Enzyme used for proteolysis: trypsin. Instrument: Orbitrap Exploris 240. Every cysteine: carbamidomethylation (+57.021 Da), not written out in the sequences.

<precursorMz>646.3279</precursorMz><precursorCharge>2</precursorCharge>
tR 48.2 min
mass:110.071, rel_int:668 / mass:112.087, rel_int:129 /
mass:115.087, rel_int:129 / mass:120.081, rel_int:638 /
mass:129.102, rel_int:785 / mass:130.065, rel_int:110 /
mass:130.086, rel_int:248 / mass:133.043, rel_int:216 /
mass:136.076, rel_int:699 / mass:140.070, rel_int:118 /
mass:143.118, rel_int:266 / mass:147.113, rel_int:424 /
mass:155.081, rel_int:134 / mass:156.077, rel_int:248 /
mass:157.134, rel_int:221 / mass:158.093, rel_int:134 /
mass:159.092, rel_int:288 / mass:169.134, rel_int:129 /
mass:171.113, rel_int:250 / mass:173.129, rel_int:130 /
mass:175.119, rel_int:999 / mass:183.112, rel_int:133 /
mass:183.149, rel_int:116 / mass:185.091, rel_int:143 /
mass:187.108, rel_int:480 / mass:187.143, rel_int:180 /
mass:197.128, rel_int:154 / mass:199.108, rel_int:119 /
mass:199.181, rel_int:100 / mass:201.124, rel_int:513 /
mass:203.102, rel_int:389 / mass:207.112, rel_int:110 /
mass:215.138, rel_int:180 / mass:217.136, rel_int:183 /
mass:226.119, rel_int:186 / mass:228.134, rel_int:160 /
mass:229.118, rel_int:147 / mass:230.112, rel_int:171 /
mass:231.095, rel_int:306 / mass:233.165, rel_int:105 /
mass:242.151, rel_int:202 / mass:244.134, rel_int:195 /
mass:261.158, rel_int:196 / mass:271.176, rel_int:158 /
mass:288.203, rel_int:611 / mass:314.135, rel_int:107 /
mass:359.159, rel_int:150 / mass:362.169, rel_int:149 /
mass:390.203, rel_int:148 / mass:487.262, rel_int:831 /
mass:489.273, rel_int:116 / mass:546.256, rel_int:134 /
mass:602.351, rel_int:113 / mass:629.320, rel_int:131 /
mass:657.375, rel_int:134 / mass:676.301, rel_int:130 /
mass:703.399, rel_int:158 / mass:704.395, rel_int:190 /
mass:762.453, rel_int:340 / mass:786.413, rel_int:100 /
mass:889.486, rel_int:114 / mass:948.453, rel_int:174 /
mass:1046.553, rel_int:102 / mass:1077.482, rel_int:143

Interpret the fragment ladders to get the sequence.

The precursor ion at m/z 646.3279 carries charge 2+, so its neutral mass is 1290.641 Da.

y fragments, read from the C-terminus, starting with one water and one proton (19.018):
y1 147.113: +128.095 = K
y2 261.158: +114.045 = N
y3 390.203: +129.045 = E
y4 489.273: +99.070 = V
y5 602.351: +113.078 = L/I
y6 703.399: +101.048 = T
y7 889.486: +186.087 = W
Delta mass, final y ion to intact peptide (MH+): 402.16 = a gap, left open

These steps get as far as (402.16 Da)WTLVENK, leaving the gaps open. L stands for leucine or isoleucine, which have the same mass.

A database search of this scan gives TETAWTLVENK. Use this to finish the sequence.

402.16: TETA, 402.175 by calculation
Whole peptide: calculated 1290.646 Da, measured 1290.641.

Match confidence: almost certain, 99%
Fragment annotation:
129.102,y1-H2O
130.086,y1-NH3
147.113,y1
159.092,Imm-W
203.102,a2
231.095,b2
244.134,y2-NH3
261.158,y2
314.135,b3-H2O
390.203,y3
489.273,y4
602.351,y5
703.399,y6
889.486,y7